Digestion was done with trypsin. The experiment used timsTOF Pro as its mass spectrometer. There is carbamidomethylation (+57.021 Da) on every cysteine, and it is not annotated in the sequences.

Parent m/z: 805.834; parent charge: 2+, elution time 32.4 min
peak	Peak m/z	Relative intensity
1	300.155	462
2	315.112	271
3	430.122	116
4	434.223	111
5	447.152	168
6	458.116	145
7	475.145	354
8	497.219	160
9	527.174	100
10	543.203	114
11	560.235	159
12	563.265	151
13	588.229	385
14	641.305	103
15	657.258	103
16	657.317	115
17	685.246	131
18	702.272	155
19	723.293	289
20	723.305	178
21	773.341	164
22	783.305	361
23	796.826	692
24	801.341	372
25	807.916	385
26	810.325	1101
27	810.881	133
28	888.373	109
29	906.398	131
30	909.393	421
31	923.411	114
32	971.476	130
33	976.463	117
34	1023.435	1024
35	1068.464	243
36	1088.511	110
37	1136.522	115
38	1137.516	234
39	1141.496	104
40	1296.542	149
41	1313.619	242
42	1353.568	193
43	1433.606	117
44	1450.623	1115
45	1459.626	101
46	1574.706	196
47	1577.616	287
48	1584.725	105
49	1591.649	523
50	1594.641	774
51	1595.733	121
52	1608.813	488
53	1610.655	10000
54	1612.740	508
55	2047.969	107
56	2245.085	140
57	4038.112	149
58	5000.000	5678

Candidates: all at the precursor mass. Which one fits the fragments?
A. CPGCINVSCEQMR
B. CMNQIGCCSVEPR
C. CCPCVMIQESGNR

A (CPGCINVSCEQMR).

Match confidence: very high, 99%
Fragment matches:
b3 315.11
y3 434.22
a4 447.15
b4 475.15
a5 560.24
y4 563.27
b5 588.23
internal-PGCINV 641.31
b6-NH3 685.25
b6 702.27
y5 723.29
a7 773.34
p-H2O++ 796.83
b7 801.34
y6 810.33
b8 888.37
y7 909.39
y8 1023.44
y9 1136.52
y10 1296.54
y11 1353.57
y12-NH3 1433.61
y12 1450.62
p 1610.66